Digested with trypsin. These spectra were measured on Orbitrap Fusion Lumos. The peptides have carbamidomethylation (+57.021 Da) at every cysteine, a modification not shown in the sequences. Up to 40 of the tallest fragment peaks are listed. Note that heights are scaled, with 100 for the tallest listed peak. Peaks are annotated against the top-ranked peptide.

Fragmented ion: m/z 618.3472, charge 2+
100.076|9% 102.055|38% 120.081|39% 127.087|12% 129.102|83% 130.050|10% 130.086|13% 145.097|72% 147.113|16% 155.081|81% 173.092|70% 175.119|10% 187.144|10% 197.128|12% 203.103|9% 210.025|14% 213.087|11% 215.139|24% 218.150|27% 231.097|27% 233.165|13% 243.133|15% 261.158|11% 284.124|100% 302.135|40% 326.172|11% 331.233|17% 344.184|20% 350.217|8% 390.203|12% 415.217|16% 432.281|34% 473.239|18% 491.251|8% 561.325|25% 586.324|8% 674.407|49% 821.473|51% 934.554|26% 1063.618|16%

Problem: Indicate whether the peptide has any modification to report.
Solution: None to report.

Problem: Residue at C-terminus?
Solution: Residue: lysine (K).

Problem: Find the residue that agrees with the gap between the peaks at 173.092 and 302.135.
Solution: Observed 129.043, residue mass 129.043, matched to glutamate (E).

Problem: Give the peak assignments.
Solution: y1 (147.113) | y2 (218.150) | y3 (331.233) | y4 (432.281) | y5 (561.325) | y6 (674.407) | y7 (821.473) | y8 (934.554) | b2 (173.092) | b3 (302.135) | b4 (415.217) | y1-H2O (129.102) | y1-NH3 (130.086) | b2-H2O (155.081) | b3-H2O (284.124) | a2 (145.097) | internal TI-CO (187.144) | internal TI-H2O (197.128) | internal TE-CO (203.103) | internal TE-H2O (213.087) | internal TI (215.139) | internal TE (231.097) | internal LF-CO (233.165) | internal EL (243.133) | internal LF (261.158) | internal TEL-H2O (326.172) | internal TEL (344.184) | internal ELF (390.203) | internal TELF (491.251) | E immonium (102.055) | F immonium (120.081)

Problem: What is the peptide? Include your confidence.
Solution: ATELFIETIAK
Confidence: 99%

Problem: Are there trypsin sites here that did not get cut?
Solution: Zero missed sites.

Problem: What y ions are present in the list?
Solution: y1, y2, y3, y4, y5, y6, y7 and y8.

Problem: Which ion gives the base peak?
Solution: The signal at m/z 284.124 corresponds to b3-H2O, namely the first 3 residues (ATE), charge 1+ after loss of water.